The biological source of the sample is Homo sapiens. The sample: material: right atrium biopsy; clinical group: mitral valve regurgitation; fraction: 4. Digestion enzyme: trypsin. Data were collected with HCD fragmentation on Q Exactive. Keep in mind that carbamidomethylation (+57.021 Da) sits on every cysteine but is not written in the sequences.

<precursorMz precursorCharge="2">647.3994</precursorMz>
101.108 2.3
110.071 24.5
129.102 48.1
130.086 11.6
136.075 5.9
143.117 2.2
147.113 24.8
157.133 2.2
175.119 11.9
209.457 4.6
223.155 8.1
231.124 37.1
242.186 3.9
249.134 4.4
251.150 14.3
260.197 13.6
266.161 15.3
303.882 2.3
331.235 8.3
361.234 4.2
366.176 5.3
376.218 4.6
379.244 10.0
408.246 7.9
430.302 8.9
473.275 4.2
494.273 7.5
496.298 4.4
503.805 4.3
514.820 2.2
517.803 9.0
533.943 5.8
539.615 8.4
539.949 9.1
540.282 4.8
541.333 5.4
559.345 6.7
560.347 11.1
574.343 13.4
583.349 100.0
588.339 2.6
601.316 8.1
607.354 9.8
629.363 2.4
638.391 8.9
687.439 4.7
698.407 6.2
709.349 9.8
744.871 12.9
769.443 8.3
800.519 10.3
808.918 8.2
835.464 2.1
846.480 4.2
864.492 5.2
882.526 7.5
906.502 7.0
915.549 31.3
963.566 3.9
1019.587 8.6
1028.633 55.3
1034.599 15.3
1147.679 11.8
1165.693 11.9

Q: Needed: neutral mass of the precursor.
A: That works out to 1292.784 Da: (m/z − 1.00728) × 2.

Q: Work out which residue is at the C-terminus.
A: It is lysine (K).

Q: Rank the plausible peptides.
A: KHLDLKEVAIK (prob. 99%)

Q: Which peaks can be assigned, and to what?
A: a1 at 101.11, Imm-H at 110.07, y1-H2O at 129.10, y1-NH3 at 130.09, y1 at 147.11, internal-HL-CO at 223.16, y2-H2O at 242.19, b2-NH3 at 249.13, internal-HL at 251.15, y2 at 260.20, b2 at 266.16, y3 at 331.24, b3-H2O at 361.23, internal-HLD at 366.18, b3 at 379.24, y4 at 430.30, b8-H2O 2+ at 473.28, b4 at 494.27, y9 2+ at 514.82, b9 2+ at 517.80, y5-H2O at 541.33, y5 at 559.35, b10 2+ at 574.34, y10 2+ at 583.35, b5 at 607.35, precursor-H2O 2+ at 638.39, y6 at 687.44, y7 at 800.52, b7-H2O at 846.48, b7 at 864.49, y8 at 915.55, b8 at 963.57, y9 at 1028.63, b9 at 1034.60, b10 at 1147.68, y10 at 1165.69

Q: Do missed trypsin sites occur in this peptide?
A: 2; cleavage was missed after K1 and K6.